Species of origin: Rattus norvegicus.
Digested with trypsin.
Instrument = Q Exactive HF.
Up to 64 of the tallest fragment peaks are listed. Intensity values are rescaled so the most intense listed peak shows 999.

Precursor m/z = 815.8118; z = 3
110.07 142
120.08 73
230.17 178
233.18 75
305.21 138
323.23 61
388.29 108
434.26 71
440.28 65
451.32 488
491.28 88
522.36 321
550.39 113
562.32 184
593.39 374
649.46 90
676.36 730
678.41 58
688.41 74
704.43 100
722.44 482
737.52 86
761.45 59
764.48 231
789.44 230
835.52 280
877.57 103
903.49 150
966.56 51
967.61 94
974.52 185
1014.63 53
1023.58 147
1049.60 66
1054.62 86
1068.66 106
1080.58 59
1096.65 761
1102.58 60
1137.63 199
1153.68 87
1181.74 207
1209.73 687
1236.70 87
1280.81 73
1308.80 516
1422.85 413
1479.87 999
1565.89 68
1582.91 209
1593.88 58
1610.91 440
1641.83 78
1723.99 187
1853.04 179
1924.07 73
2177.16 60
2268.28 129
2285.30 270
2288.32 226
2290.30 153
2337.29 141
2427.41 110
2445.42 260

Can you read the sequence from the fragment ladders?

Given a precursor m/z of 815.8118 and a charge of 3+, the neutral mass equals 2444.414 Da.

The y series is read from the C-terminus and starts from water plus a proton (19.018):
y1 451.32: +432.30 = K(+304.21)
y2 522.36: +71.04 = A
y3 593.39: +71.03 = A
y4 722.44: +129.05 = E
y5 835.52: +113.08 = L/I
y6 966.56: +131.04 = M
y7 1023.58: +57.02 = G
y8 1137.63: +114.05 = N
y9 1236.70: +99.07 = V
Interval from the last y ion to the full peptide (MH+): 1208.72 = residues left unassigned

From the N-terminus, the b series, with one proton (1.007) as its origin:
b1 737.52: +736.51 = K(+304.21) with the terminal +304.21
b3 967.61: +230.09 = a mass that would fit E + T, or M + V
b4 1096.65: +129.04 = E
b5 1209.73: +113.08 = L/I
b6 1308.80: +99.07 = V
b7 1422.85: +114.05 = N
b8 1479.87: +57.02 = G
b9 1610.91: +131.04 = M
b10 1723.99: +113.08 = L/I
b11 1853.04: +129.05 = E
b12 1924.07: +71.03 = A
From the last b ion to the whole peptide (MH+, less water): 503.34 = a mass that would fit A + K(+304.21)

These singly charged ions give only part of the sequence: [TMTpro]-K[TMTpro][230.09 Da]ELVNGMLEAAK[TMTpro]. Read L as L or I.

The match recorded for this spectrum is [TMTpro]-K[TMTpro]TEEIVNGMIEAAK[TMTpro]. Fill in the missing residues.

- TE: calculated 230.090, observed 230.09
The peptide's calculated mass is 2444.413 Da.

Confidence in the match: 0.99
Marked peaks: {"451.32": "y1", "522.36": "y2", "593.39": "y3", "722.44": "y4", "835.52": "y5", "966.56": "y6", "1023.58": "y7", "1137.63": "y8", "1236.70": "y9", "737.52": "b1", "967.61": "b3", "1096.65": "b4", "1209.73": "b5", "1308.80": "b6", "1422.85": "b7", "1479.87": "b8", "1610.91": "b9", "1723.99": "b10", "1853.04": "b11", "1924.07": "b12", "704.43": "y4-18", "1593.88": "b9-17", "1068.66": "a4", "1181.74": "a5", "1280.81": "a6", "1582.91": "a9", "2445.42": "precursor", "305.21": "whole tag"}